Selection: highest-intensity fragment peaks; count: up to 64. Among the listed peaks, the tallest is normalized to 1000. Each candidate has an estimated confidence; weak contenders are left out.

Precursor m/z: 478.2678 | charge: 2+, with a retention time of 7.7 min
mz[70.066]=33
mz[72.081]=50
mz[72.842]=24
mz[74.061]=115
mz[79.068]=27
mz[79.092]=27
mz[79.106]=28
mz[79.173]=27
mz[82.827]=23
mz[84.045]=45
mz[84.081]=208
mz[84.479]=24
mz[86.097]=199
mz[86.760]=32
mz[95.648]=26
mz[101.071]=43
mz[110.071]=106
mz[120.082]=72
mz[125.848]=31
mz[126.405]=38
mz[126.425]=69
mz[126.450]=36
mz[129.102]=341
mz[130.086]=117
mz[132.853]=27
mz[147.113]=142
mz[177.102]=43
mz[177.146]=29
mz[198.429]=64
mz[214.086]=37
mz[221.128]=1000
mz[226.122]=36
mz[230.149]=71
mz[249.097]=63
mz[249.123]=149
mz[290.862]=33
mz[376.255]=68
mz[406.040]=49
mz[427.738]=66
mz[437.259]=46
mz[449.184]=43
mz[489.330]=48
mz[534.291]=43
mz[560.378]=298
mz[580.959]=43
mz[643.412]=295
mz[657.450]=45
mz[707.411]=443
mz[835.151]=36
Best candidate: TFM(ox)ALTKK
ID confidence: firm, 99%
Elemental formula: C43H74N10O12S
Share of listed intensity explained: 72%
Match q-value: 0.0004
Species: Sordaria macrospora
Labelled peaks:
mz[70.066]=33 ?
mz[72.081]=50 ?
mz[72.842]=24 ?
mz[74.061]=115 a1+
mz[79.068]=27 ?
mz[79.092]=27 ?
mz[79.106]=28 ?
mz[79.173]=27 ?
mz[82.827]=23 ?
mz[84.045]=45 ?
mz[84.081]=208 imm K-NH3
mz[84.479]=24 ?
mz[86.097]=199 imm L/I
mz[86.760]=32 ?
mz[95.648]=26 ?
mz[101.071]=43 ?
mz[110.071]=106 ?
mz[120.082]=72 imm F
mz[125.848]=31 ?
mz[126.405]=38 ?
mz[126.425]=69 ?
mz[126.450]=36 ?
mz[129.102]=341 y1-H2O+
mz[130.086]=117 y1-NH3+
mz[132.853]=27 ?
mz[147.113]=142 y1+
mz[177.102]=43 ?
mz[177.146]=29 ?
mz[198.429]=64 ?
mz[214.086]=37 ?
mz[221.128]=1000 a2+
mz[226.122]=36 ?
mz[230.149]=71 int. TK
mz[249.097]=63 ?
mz[249.123]=149 b2+
mz[290.862]=33 ?
mz[376.255]=68 y3+
mz[406.040]=49 ?
mz[427.738]=66 ?
mz[437.259]=46 ?
mz[449.184]=43 b4-H2O+
mz[489.330]=48 ?
mz[534.291]=43 ?
mz[560.378]=298 y5+
mz[580.959]=43 ?
mz[643.412]=295 y6-CH4SO+
mz[657.450]=45 ?
mz[707.411]=443 y6+
mz[835.151]=36 ?

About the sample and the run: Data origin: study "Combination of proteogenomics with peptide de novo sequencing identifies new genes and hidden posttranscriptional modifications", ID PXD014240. The sample under study is from Sordaria macrospora. Sample conditions: strain: R19027 (wild type); genotype: wild type; genome: PRJNA391581; material: mycelium; time: 7 days; medium: BMM liquid medium; method: trypsin digestion, pH 8. The digesting enzyme was trypsin.